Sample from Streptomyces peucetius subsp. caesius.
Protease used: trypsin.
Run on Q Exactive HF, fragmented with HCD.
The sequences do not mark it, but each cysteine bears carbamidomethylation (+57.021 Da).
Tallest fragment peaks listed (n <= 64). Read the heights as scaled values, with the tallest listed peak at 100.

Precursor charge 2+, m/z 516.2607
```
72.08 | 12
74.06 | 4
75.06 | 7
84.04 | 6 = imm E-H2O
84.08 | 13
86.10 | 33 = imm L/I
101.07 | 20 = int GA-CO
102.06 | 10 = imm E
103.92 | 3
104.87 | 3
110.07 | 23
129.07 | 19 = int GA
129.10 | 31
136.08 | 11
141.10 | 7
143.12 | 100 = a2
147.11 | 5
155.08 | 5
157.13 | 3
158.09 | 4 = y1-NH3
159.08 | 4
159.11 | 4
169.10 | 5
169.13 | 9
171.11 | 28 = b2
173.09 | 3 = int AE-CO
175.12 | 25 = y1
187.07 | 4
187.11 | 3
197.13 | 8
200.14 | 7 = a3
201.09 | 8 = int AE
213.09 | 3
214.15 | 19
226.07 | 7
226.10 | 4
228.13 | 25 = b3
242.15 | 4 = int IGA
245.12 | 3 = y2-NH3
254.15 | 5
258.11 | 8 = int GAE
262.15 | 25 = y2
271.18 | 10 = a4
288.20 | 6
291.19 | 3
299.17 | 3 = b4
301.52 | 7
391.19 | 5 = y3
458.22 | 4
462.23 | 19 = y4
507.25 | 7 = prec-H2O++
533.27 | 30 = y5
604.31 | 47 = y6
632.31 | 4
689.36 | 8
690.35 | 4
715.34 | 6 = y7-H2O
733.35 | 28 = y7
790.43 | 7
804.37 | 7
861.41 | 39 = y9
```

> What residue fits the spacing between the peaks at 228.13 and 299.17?
With a residue mass of 71.04, alanine (A) matches the gap of 71.04.

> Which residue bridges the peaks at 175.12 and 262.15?
The match is serine (S): gap 87.03, residue mass 87.03.

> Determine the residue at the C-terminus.
R, arginine.

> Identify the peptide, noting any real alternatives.
GIGAEAAAESR
Probability correct: 99%
Close rivals: none close

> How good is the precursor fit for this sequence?
Calculation gives m/z 516.2594, hence an error of +2.4 ppm.